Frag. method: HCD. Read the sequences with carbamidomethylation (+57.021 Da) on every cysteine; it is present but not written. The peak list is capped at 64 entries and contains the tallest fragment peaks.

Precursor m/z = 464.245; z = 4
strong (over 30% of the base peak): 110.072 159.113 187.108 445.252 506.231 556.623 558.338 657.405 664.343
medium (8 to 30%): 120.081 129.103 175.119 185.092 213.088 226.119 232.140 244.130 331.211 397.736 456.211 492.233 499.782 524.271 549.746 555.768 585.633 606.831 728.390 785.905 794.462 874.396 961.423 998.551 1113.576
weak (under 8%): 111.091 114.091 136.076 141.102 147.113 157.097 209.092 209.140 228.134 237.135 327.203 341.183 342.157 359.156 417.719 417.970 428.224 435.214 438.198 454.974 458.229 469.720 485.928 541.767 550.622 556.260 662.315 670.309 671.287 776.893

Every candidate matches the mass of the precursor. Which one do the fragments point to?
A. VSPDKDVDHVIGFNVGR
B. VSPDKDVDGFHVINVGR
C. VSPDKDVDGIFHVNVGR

Choose B, VSPDKDVDGFHVINVGR.

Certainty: near certain
Matched peaks: 110.072 [imm H] | 120.081 [imm F] | 129.103 [VG-CO internal] | 157.097 [VG internal] | 159.113 [a2] | 175.119 [y1] | 185.092 [SP internal] | 187.108 [b2] | 209.140 [HV-CO internal] | 213.088 [PD internal] | 228.134 [IN internal] | 232.140 [y2] | 237.135 [HV internal] | 244.130 [DK internal] | 327.203 [VIN internal] | 331.211 [y3] | 341.183 [PDK internal] | 342.157 [GFH internal] | 359.156 [DKD internal] | 397.736 [y7²⁺] | 417.719 [y15⁴⁺] | 417.970 [y15⁴⁺ M+1] | 428.224 [y4-NH3] | 445.252 [y4] | 456.211 [PDKD internal] | 485.928 [y13³⁺] | 499.782 [y9²⁺] | 524.271 [y14³⁺] | 556.623 [y15³⁺] | 558.338 [y5] | 585.633 [y16³⁺] | 606.831 [y11²⁺] | 657.405 [y6] | 664.343 [y12²⁺] | 670.309 [PDKDVD internal] | 728.390 [y13²⁺] | 776.893 [y14-H2O²⁺] | 785.905 [y14²⁺] | 794.462 [y7] | 998.551 [y9] | 1113.576 [y10]